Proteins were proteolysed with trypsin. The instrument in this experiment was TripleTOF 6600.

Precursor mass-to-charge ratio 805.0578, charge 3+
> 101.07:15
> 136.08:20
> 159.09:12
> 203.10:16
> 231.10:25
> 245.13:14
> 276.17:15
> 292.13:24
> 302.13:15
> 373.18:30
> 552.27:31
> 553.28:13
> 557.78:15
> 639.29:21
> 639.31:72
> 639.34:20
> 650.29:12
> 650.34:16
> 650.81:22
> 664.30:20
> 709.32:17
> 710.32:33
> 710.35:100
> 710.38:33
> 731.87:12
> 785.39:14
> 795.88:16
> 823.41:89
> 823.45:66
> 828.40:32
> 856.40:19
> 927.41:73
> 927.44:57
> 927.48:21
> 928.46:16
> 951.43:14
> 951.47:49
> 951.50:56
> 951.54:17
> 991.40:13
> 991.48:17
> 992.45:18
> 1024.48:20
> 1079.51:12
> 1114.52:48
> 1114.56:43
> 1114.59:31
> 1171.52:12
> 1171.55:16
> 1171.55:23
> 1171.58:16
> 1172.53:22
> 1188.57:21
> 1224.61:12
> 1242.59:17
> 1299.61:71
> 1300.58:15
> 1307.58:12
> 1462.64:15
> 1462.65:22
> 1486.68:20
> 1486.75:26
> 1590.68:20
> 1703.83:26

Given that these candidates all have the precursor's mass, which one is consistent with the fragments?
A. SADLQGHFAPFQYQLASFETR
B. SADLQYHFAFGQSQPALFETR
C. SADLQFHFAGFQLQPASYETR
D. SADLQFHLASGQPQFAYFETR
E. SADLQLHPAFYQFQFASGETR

Answer: A
How many b and y ions match? 17 for A, 1 for B, 3 for C, 1 for D and 1 for E.

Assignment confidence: 99%
Identified fragments:
101.07: imm. Q
276.17: y2+
557.78: y9++
639.31: y5+
709.32: b7+
710.35: y6+
795.88: b14++
828.40: a8+
856.40: b8+
927.44: b9+
951.50: y8+
1024.48: b10+
1114.56: y9+
1171.55: b11+
1224.61: y10-H2O+
1242.59: y10+
1299.61: b12+
1462.65: b13+
1486.75: y12+
1703.83: b15+